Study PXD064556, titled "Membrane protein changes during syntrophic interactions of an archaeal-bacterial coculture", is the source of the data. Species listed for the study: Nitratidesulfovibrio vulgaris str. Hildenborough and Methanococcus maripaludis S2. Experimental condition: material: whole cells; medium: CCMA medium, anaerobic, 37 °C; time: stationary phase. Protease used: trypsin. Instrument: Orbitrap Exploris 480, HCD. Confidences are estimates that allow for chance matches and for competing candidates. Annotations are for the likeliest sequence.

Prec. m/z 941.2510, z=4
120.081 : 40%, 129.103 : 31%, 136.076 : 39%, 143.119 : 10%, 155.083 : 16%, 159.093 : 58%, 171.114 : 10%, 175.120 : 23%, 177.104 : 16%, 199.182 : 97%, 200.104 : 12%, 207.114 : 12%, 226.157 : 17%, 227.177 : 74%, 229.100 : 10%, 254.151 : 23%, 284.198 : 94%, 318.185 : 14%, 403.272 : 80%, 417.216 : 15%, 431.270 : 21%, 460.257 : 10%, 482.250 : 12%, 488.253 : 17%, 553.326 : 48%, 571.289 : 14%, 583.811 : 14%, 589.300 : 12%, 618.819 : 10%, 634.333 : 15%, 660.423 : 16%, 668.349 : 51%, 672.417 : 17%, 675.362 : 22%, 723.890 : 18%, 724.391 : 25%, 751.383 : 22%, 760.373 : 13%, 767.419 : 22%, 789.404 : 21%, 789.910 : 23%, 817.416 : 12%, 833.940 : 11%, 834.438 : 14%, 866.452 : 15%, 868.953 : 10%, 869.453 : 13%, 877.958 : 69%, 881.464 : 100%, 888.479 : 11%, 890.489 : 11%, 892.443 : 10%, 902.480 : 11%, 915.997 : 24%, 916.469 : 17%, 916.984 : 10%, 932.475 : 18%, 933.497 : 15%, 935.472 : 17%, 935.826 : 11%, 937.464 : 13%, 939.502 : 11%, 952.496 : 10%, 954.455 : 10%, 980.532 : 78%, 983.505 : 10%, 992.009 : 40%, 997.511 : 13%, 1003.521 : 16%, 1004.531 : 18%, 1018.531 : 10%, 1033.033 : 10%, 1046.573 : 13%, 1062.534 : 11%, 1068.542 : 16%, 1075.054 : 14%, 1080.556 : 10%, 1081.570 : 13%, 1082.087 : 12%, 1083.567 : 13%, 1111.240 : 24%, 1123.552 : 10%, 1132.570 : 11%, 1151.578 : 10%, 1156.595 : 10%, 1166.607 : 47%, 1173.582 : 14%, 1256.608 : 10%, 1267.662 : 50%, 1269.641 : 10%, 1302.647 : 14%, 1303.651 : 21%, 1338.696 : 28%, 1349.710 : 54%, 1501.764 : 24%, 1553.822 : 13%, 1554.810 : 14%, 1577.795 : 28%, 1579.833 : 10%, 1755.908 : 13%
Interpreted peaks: 120.081 = imm(F); 136.076 = imm(Y); 143.119 = int. LG-CO; 155.083 = int. PG; 159.093 = imm(W); 171.114 = int. LG; 175.120 = y1+; 199.182 = a2+; 227.177 = b2+; 229.100 = int. PM; 254.151 = int. PGV; 284.198 = b3+; 318.185 = int. LGF; 403.272 = a4+; 417.216 = int. FPTA; 431.270 = b4+; 482.250 = y9-NH3++; 488.253 = int. PGVYA; 553.326 = y5+; 583.811 = y10++; 589.300 = int. PGVYAT; 634.333 = y11++; 668.349 = y6+; 751.383 = y13++; 767.419 = y7+; 833.940 = b15++; 834.438 = b15++ isotope; 868.953 = y16-H2O++; 869.453 = y16-NH3++; 877.958 = y16++; 881.464 = y8+; 890.489 = b16++; 980.532 = y9+; 983.505 = y26+++; 992.009 = y18++; 1004.531 = b18++; 1081.570 = b20++; 1111.240 = y30+++; 1166.607 = y10+; 1267.662 = y11+; 1338.696 = y12+; 1501.764 = y13+; 1553.822 = b14+
Suggested sequence: LLGFPTANIEPRDELLPMPGVYATWVNVDGALHR - confident
Formula: C172H265N45O48S
Theoretical neutral mass: 3760.9399 Da
Mass error: +9.3 ppm
Matched intensity: 62%
From protein: Riboflavin biosynthesis protein (ribF, Q72EW8)
Protein positions: 205-238
Protein's organism: Nitratidesulfovibrio vulgaris
Residues the ladder does not order: P5-N8, I9-E14, P17-M18, P19-G20, G30-H33